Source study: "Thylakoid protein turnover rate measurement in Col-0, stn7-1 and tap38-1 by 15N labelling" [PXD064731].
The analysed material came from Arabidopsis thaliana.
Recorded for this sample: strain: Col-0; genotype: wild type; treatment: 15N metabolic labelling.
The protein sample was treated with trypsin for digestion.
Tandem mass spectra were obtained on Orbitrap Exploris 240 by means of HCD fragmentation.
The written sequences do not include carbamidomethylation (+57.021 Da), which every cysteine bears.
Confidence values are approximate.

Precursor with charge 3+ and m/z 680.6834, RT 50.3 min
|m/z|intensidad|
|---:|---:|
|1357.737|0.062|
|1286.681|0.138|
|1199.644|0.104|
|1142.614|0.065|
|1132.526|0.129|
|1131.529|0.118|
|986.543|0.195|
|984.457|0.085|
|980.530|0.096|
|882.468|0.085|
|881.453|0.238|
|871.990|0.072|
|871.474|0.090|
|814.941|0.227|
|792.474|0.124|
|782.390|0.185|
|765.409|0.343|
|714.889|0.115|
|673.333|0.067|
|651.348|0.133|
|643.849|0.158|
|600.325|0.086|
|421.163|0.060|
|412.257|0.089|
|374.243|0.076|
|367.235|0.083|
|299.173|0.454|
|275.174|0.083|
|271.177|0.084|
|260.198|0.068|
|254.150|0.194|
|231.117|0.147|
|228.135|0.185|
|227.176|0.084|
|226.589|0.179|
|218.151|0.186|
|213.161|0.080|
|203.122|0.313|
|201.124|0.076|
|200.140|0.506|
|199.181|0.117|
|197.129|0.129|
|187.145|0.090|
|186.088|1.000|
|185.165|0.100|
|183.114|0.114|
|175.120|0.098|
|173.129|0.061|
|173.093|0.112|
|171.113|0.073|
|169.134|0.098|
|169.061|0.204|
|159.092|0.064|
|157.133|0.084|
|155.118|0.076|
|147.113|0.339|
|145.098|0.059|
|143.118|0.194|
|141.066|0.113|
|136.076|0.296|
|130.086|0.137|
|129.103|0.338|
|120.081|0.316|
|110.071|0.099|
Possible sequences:
  MVASGQVASTGAVVMNYVQK: 0.90
Modified residues: none
Formula: C87H146N24O28S2
Monoisotopic mass: 2039.0180 Da
Mass error: +5.1 ppm
Matched intensity: 30%
Order not shown by the fragments: M1-V2, A3-V7, A8-A12, N16-Y17
Matched peaks:
  129.103 y1-H2O+
  130.086 y1-NH3+
  136.076 Imm-Y
  147.113 y1+
  203.122 a2+
  228.135 internal-GAV
  231.117 b2+
  275.174 y2+
  299.173 internal-QVA
  374.243 y3+
  651.348 y5+
  673.333 b7+
  782.390 y6+
  881.453 y7+
  980.530 y8+